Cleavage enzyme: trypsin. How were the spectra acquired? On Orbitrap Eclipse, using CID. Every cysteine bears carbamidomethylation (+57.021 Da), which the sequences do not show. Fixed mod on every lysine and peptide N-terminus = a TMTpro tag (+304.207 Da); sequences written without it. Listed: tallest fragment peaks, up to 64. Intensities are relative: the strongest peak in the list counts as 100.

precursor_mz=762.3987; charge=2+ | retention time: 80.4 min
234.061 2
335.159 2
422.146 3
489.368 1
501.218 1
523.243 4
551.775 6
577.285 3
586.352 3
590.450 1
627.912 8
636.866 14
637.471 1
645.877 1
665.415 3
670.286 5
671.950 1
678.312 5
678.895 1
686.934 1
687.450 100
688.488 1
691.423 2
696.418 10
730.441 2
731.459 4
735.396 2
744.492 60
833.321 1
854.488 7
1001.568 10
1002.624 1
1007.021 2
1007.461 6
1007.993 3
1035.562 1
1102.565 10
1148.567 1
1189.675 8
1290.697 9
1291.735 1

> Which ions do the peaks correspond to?
m/z 335.159: y3+
m/z 523.243: y5+
m/z 670.286: y6+
m/z 691.423: b4+
m/z 854.488: b5+
m/z 1001.568: b6+
m/z 1148.567: y10+
m/z 1189.675: b8+
m/z 1290.697: b9+

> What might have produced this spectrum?
ALTTYFTSTTN, probability 0.99

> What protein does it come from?
Neutral metalloproteinase (KY5_0630c, A0A291Q2C1), residues 497 to 507.

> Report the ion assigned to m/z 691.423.
The peak at m/z 691.423 comes from b4+, that is, the first 4 residues (ALTT), charge 1+.

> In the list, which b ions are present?
b4, b5, b6, b8 and b9.